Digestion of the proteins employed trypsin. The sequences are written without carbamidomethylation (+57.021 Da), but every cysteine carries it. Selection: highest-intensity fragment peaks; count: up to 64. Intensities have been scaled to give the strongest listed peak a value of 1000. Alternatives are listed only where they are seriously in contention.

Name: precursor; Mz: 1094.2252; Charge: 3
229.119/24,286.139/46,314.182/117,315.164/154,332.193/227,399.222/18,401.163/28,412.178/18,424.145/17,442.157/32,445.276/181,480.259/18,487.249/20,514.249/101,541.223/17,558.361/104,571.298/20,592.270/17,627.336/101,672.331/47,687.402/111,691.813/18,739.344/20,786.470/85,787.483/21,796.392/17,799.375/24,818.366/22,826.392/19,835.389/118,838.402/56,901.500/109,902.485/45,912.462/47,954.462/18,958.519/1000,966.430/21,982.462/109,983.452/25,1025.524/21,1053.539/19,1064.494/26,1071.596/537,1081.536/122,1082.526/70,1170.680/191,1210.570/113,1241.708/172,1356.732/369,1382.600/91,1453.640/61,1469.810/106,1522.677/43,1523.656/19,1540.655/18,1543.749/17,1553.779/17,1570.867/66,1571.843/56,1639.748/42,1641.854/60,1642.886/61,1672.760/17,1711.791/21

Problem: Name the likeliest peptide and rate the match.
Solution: GSVKDANYFVEGDASVATIDAVLGDVELIQGK - very strong, 99%

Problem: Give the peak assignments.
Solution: {"y9": 958.52, "y10": 1071.60, "y13": 1356.73, "y3": 332.19, "y11": 1170.68, "y4": 445.28, "y12": 1241.71, "y3-NH3": 315.16, "b10": 1081.54, "b8": 835.39, "y3-H2O": 314.18, "b11": 1210.57, "y6": 687.40, "y8": 901.50, "b9": 982.46, "y14": 1469.81, "y5": 558.36, "y7": 786.47, "y15": 1570.87, "b14": 1453.64, "b7": 672.33, "internal VEG": 286.14, "b15-H2O": 1522.68, "b16": 1639.75, "internal VEGD": 401.16, "b10-NH3": 1064.49, "internal VE": 229.12, "b8-NH3": 818.37, "b5": 487.25, "b15-NH3": 1523.66, "a10": 1053.54, "internal IDAV": 399.22, "b13 2+": 691.81, "b19-NH3 2+": 954.46}

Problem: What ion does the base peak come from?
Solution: The peak at m/z 958.519 is the ion y9, which here means the last 9 residues (GDVELIQGK), charge 1+.

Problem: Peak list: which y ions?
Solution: y3, y4, y5, y6, y7, y8, y9, y10, y11, y12, y13, y14 and y15.

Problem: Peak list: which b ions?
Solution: b5, b7, b8, b9, b10, b11, b13, b14 and b16.